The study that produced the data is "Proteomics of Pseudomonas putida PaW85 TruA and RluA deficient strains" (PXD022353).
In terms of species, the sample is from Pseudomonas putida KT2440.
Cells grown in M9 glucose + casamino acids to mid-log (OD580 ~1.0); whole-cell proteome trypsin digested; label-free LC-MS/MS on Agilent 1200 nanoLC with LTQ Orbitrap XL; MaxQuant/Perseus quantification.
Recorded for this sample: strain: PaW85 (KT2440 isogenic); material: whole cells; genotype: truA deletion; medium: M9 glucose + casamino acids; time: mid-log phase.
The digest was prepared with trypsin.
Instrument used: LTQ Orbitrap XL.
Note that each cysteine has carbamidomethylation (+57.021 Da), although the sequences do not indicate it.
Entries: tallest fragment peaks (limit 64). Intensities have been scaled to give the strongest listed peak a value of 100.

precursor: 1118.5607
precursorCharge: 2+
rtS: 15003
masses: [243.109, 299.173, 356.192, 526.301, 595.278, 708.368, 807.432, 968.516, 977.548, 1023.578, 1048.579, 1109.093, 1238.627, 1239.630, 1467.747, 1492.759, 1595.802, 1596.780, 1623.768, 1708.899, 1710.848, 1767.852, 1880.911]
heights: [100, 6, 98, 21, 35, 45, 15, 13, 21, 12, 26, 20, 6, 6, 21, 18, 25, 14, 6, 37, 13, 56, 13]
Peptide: NQLLGSMTDEVGALVLGNNYK
Confidence in the match: 65%
Alternatives: NQLLGSMTDEVAGLVLGNNYK (25%)
Fragment ions for the first candidate: {"y5+": 595.278, "y6+ +L": 708.368, "y7+ +V": 807.432, "y10+ +GAL": 1048.579, "y14+": 1492.759, "y16+ +SM": 1710.848, "y17+ +G": 1767.852, "y18+ +L": 1880.911, "b2+ +NQ": 243.109, "b3+ +L": 356.192, "b5+ +LG": 526.301}